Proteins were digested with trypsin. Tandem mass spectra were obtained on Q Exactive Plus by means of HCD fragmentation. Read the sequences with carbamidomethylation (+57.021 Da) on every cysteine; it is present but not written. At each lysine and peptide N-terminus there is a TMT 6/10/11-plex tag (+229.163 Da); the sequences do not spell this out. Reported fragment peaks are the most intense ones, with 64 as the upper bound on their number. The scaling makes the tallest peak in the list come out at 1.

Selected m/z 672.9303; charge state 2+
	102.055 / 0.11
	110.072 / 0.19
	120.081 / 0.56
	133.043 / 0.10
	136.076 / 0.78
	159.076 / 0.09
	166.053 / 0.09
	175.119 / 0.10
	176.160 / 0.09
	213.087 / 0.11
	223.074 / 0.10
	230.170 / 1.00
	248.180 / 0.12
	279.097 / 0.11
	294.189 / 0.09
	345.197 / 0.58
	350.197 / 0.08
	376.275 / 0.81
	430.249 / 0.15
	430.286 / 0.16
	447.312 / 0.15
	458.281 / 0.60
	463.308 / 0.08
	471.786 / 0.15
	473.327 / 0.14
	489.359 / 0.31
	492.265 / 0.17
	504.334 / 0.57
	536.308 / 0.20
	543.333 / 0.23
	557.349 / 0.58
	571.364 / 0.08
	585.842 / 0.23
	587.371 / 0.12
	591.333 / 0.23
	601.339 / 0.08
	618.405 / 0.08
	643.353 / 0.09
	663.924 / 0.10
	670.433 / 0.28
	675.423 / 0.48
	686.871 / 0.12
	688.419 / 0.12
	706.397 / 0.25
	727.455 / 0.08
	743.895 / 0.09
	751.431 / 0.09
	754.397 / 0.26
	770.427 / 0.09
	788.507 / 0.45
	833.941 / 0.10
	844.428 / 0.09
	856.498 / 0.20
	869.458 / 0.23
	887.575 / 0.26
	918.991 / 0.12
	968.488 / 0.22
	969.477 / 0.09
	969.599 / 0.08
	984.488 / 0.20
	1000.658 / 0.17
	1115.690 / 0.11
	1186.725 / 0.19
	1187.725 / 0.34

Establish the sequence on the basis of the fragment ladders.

The neutral mass of the precursor (m/z 672.9303, 2+) is 1343.846 Da.

Reading from the C-terminal end, the y series starts at water plus a proton (19.018):
y1 376.275: +357.257 = K(+229.16)
y2 489.359: +113.084 = L/I
y3 618.405: +129.046 = E
y4 675.423: +57.018 = G
y5 788.507: +113.084 = L/I
y6 887.575: +99.068 = V
y7 1000.658: +113.083 = L/I
The gap from the last y ion to the whole peptide (MH+) is 344.20, which corresponds to D with the terminal +229.16

From the N-terminus, the b series, with one proton (1.007) as its origin:
b1 345.197: +344.190 = D with the terminal +229.16
b2 458.281: +113.084 = L/I
b3 557.349: +99.068 = V
b4 670.433: +113.084 = L/I
b5 727.455: +57.022 = G
b6 856.498: +129.043 = E
Last b -> MH+ - H2O (whole peptide): 470.34 = possibly K(+229.16) + L/I (order not shown)

Matched peptide: DIVLGELK. Calculated mass: 1343.843 Da. The masses do not tell L from I, so that choice is not read from the ladders.

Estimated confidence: 99%
Fragment matches:
102.055,E immonium
230.170,tag ion
345.197,b1
376.275,y1
430.286,a2
458.281,b2
489.359,y2
557.349,b3
618.405,y3
663.924,precursor-H2O++
670.433,b4
675.423,y4
727.455,b5
788.507,y5
856.498,b6
887.575,y6
1000.658,y7
Probably mixed in: FDVYVDPDKEAVVTM(ox)GAK (4+), giving y2 447.312, b2 492.265, y3 504.334, b3 591.333, b4 754.397, b6 968.488